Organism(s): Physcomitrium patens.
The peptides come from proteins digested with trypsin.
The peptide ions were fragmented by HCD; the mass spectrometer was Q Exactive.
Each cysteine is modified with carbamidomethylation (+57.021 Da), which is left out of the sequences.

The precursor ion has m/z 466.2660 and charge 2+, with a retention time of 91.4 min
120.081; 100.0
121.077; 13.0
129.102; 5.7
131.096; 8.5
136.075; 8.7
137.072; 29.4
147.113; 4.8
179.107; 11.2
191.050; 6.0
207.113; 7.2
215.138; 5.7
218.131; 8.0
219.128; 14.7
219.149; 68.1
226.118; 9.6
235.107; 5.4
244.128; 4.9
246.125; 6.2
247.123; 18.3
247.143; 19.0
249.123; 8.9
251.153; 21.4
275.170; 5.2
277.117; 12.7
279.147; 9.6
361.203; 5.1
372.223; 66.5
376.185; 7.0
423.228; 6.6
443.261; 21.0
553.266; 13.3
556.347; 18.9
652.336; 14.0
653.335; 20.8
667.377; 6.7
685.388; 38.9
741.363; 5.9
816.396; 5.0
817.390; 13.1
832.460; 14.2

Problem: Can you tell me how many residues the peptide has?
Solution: 9 amino acid residues.

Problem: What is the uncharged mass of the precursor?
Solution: Mass (neutral) 930.517 Da, computed as (m/z − 1.00728) × 2.

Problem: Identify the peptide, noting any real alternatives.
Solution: VFEIAPGAK (0.99)

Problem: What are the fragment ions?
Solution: 120.081 = imm(F), 129.102 = y1-H2O, 147.113 = y1, 219.149 = a2, 226.118 = APG internal, 247.143 = b2, 249.123 = FE-CO internal, 275.170 = y3, 277.117 = FE internal, 372.223 = y4, 376.185 = b3, 443.261 = y5, 556.347 = y6, 667.377 = y7-H2O, 685.388 = y7, 832.460 = y8

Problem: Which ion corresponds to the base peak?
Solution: Ion: imm(F). m/z: 120.081. Corresponds to the immonium ion of phenylalanine.

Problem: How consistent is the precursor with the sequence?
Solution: The calculated m/z comes out at 466.2660, for an error of 0.0 ppm.

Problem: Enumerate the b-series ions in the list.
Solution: b2 and b3.